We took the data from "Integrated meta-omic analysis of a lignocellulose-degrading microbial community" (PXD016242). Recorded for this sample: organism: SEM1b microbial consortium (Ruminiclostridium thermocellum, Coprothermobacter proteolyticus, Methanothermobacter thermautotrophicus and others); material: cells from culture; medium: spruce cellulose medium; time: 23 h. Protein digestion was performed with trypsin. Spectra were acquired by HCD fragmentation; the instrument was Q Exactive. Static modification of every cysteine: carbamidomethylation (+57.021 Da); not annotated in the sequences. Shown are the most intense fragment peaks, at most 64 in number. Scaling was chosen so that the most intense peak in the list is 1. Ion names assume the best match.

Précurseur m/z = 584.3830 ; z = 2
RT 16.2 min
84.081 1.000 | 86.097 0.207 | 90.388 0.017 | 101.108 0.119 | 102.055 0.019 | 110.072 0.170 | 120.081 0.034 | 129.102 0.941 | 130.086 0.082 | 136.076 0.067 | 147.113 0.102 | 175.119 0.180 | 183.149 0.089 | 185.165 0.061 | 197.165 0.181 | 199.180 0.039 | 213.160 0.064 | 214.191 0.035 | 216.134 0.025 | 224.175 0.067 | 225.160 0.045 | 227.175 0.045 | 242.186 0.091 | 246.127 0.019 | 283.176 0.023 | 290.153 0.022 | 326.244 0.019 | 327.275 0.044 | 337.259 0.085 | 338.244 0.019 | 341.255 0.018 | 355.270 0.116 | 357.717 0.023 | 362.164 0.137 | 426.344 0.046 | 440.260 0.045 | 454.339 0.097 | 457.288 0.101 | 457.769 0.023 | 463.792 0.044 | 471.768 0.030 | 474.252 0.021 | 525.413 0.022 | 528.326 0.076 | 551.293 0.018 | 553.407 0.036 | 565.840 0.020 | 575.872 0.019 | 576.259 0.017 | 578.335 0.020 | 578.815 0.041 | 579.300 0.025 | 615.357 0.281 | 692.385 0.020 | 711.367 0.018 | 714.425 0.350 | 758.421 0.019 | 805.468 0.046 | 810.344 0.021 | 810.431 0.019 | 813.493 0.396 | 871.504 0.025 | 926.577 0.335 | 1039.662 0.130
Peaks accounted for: 84.081: immonium K-NH3, 86.097: immonium L/I, 101.108: a1, 175.119: y1, 185.165: internal IV-CO, 199.180: internal LI-CO, 213.160: internal IV, 214.191: a2, 224.175: b2-H2O, 225.160: b2-NH3, 227.175: internal LI, 242.186: b2, 283.176: internal PGK, 326.244: internal LIV, 327.275: a3, 337.259: b3-H2O, 338.244: b3-NH3, 355.270: b3, 357.717: y7²⁺, 426.344: a4, 440.260: y4-NH3, 454.339: b4, 457.288: y4, 463.792: y9²⁺, 525.413: a5, 528.326: y5, 553.407: b5, 575.872: parent-NH3²⁺, 615.357: y6, 714.425: y7, 813.493: y8, 926.577: y9, 1039.662: y10
Peptide call: KLIVVSAPGKR
Match confidence: 0.99
Elemental formula: C53H98N16O13 | Calculated mass: 1166.7499 Da | Precursor error: +1.3 ppm | Explained intensity: 65% | Bond coverage: 8 of 10 | Protein: Aspartokinase (Cthe_1375, A3DF78) | Protein positions: 31-41 | Organism: Acetivibrio thermocellus | Measured neutral mass: 1166.751 Da